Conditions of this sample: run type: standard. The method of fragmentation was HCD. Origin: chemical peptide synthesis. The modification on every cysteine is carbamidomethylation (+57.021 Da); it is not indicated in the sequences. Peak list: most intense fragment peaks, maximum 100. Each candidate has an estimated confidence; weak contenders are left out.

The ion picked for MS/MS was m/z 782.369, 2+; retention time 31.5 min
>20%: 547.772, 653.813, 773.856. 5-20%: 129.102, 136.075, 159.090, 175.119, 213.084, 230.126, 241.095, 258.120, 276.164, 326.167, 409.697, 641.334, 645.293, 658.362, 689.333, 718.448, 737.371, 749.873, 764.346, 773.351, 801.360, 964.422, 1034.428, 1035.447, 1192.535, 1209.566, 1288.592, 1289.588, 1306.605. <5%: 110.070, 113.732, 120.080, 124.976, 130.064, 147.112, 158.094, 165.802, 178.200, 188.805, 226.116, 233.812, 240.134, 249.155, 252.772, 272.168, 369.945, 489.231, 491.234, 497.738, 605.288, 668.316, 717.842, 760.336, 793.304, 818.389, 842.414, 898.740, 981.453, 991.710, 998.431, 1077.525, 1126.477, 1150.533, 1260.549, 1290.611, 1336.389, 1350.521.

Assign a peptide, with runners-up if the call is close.
WAPDIYCPRETR
Confidence: 99%

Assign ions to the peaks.
136.075 immonium Y
158.094 y1-NH3+
159.090 immonium W
175.119 y1+
230.126 a2+
258.120 b2+
276.164 y2+
409.697 y6++
489.231 int. PDIY
491.234 y7++
547.772 y8++
605.288 y9++
641.334 y5-NH3+
645.293 y10-NH3++
653.813 y10++
658.362 y5+
689.333 y11++
773.856 p-NH3++
801.360 y6-NH3+
818.389 y6+
964.422 y7-NH3+
981.453 y7+
1077.525 y8-NH3+
1192.535 y9-NH3+
1209.566 y9+
1288.592 b10+
1289.588 y10-NH3+
1306.605 y10+

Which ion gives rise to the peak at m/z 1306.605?
The annotation at m/z 1306.605 is y10+, which stands for the last 10 residues (PDIYCPRETR), charge 1+.